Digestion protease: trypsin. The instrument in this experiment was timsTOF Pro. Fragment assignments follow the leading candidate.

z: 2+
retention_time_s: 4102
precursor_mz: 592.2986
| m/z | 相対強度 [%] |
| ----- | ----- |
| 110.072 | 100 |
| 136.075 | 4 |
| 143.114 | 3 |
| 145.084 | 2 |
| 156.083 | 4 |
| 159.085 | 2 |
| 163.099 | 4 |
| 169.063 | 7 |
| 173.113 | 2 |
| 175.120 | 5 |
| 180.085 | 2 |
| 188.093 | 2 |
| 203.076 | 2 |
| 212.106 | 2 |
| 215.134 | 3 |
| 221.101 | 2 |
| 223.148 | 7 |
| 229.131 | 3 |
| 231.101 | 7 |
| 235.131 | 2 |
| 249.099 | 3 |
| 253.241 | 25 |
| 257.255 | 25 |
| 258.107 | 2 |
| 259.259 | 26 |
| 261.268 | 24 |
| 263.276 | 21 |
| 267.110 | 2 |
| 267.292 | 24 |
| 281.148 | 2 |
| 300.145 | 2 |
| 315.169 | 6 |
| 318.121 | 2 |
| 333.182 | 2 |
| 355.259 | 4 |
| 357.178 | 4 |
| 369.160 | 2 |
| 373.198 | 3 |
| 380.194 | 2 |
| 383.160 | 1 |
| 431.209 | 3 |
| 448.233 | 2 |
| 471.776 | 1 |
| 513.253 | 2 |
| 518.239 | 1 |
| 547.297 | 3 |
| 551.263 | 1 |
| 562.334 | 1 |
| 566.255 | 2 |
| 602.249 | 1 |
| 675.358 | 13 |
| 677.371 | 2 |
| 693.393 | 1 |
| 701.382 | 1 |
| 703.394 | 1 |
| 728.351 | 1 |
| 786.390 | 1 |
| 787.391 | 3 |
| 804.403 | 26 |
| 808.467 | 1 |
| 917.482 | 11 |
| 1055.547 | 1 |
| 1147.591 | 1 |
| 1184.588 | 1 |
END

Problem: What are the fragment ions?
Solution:
110.072 immonium H
175.120 y1+
249.099 b2-H2O+
258.107 internal-EGA
267.110 b2+
318.121 y2-NH3+
357.178 internal-EGAV
380.194 b3+
431.209 y3-NH3+
448.233 y3+
547.297 y4+
566.255 b5+
675.358 y6+
786.390 y7-H2O+
787.391 y7-NH3+
804.403 y7+
917.482 y8+

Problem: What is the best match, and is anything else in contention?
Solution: [+42.0106]-SHLEGAVLC[+57.0215]R
How sure: very strong